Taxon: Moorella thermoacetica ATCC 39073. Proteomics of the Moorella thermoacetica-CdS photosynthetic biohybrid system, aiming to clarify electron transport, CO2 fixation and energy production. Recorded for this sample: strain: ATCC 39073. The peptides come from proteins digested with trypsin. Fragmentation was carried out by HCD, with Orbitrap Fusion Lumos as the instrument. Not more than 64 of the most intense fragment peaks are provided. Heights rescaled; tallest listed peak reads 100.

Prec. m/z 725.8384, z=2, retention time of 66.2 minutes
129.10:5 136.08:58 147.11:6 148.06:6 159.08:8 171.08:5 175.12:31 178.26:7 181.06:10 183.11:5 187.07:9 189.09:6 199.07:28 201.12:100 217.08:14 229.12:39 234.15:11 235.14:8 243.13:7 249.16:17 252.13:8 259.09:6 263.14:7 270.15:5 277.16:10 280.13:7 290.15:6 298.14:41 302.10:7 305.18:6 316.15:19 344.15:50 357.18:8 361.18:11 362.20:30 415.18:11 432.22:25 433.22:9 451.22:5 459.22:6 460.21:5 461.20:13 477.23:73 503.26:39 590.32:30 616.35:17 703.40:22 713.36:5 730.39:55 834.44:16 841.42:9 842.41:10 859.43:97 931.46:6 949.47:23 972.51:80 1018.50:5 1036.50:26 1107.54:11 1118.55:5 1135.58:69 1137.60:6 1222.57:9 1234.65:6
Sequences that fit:
  DLDASDMLIDGASK - very strong
Formula: C59H99N15O25S; Calculated mass: 1449.6657 Da; Share of listed intensity explained: 40%; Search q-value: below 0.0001; Source protein: Copper amine oxidase-like protein (Moth_2343, Q2RG10); Residues the ladder does not order: D1-L2
Fragment assignments:
y1-H2O	129.10
y1	147.11
a2	201.12
b2	229.12
y2	234.15
y3	305.18
a3	316.15
b3	344.15
internal-IDGA	357.18
y4	362.20
b4	415.18
y5-H2O	459.22
y5-NH3	460.21
y5	477.23
y6	590.32
y7	703.40
y8	834.44
y9-H2O	931.46
y9	949.47
y10	1036.50
y11	1107.54
y12	1222.57
Likely interfering peptide: ESVYLENLAAADR, 2+, precursor 725.86. Ions: y1 175.12, b2 217.08, y2 290.15, y3 361.18, y4 432.22, y5 503.26, y6 616.35, y7 730.39, y8 859.43, y9 972.51, y10 1135.58, y11 1234.65